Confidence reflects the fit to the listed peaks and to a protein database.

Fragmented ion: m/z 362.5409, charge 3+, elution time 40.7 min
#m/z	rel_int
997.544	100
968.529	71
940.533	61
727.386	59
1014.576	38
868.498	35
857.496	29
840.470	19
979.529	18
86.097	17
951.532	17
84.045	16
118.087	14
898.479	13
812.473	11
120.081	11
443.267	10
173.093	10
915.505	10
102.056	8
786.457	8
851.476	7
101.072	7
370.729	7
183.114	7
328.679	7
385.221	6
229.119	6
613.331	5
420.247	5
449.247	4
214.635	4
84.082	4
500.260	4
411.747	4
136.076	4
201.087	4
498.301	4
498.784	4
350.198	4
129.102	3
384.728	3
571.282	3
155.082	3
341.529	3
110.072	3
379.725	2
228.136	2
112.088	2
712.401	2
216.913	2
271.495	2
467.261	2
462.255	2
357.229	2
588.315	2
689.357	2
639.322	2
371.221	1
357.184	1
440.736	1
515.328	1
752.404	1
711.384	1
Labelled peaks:
997.544	y8-NH3
968.529	b8
940.533	a8
727.386	b6
1014.576	y8
868.498	y7-NH3
840.470	b7
86.097	immonium L/I
84.045	immonium E-H2O
118.087	y1
812.473	a7
443.267	y7++
173.093	a2
102.056	immonium E
101.072	immonium Q
385.221	int. ERV
229.119	y2-NH3
613.331	y5-NH3
201.087	b2
498.301	y4-NH3
498.784	y8-H2O++
571.282	b5
228.136	y2-H2O
112.088	immonium R-NH3
712.401	y6-NH3
357.184	b3
515.328	y4
First choice: AERVDRLQV, probability 0.99
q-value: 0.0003; Protein match: Actin-binding protein WASF2 (WASF2, Q9Y6W5); Residues: 69-77; Precursor neutral mass: 1084.601 Da

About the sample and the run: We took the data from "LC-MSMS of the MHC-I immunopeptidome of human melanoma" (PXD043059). The sample originates from Homo sapiens. The sample: extract: MHC class I immunoprecipitated peptides. These peptides were analyzed without prior protease digestion. Analysis was carried out on orbitrap.